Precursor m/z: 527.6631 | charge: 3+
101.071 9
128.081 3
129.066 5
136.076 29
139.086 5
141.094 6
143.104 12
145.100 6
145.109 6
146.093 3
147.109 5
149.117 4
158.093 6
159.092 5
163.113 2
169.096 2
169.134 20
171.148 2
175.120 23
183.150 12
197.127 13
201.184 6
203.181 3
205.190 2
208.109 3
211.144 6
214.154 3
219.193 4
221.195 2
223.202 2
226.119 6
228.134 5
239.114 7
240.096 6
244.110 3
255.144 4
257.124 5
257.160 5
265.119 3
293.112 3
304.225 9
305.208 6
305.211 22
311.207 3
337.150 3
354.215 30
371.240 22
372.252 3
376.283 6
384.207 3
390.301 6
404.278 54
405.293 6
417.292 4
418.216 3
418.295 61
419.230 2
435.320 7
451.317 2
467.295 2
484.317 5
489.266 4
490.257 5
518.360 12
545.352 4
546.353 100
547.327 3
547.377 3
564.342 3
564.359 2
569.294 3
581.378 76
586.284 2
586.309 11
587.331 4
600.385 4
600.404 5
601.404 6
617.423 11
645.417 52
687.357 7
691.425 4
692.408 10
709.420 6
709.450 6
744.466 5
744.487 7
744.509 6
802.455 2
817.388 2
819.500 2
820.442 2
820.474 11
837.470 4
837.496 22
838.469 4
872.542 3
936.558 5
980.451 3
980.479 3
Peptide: (itraq8)-LQVVQQPLPVR
Estimated confidence: 0.99
Close rivals: n/a
PTMs: an iTRAQ 8-plex tag on the N-terminus
Calculated monoisotopic mass: 1579.9717 Da
Precursor mass error: -2.7 ppm
Explained intensity: 61%
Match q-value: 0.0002
Protein: Fatty acid synthase (FASN, A0ABI7YDG3)
Protein positions: 527-537
Organism: Felis catus
Observed mass: 1579.967 Da
Stretches of unproven order: P9-V10
Annotated peaks: 101.071 [imm(Q)], 158.093 [y1-NH3], 169.134 [int PV-CO], 175.120 [y1], 183.150 [int PL-CO], 197.127 [int PV], 211.144 [int PL], 226.119 [int QP], 228.134 [int QV], 257.124 [int QQ], 257.160 [y2-NH3], 305.211 [whole tag], 354.215 [y3-NH3], 371.240 [y3], 390.301 [a1], 418.295 [b1], 467.295 [y4-NH3], 484.317 [y4], 518.360 [a2], 546.353 [b2], 564.359 [y5-NH3], 581.378 [y5], 617.423 [a3], 645.417 [b3], 692.408 [y6-NH3], 709.450 [y6], 744.487 [b4], 820.474 [y7-NH3], 837.496 [y7], 872.542 [b5], 936.558 [y8]

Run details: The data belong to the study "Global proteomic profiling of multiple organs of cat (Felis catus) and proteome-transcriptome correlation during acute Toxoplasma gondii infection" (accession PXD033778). Organism of origin: Felis catus. Sample conditions: time: 7 days post-infection. Protein digestion was performed with trypsin. Measured on TripleTOF 5600.